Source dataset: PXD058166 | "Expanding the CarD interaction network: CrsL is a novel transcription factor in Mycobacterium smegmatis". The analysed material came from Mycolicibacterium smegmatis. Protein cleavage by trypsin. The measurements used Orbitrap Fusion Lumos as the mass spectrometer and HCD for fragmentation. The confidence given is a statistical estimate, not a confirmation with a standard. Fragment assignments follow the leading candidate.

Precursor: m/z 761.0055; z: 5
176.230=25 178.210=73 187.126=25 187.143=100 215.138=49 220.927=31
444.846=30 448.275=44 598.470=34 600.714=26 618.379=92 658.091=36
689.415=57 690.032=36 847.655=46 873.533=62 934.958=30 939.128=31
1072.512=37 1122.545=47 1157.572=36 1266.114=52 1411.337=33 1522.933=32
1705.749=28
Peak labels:
187.14 a2
215.14 b2
448.28 y4
618.38 y6
689.42 y7
873.53 y9
939.13 b28 3+
Best candidate: TLATDAVDANGNVIIERGHDLGDPAIDALLAAGITTVK
P(correct): 60%
Precursor neutral mass: 3799.991 Da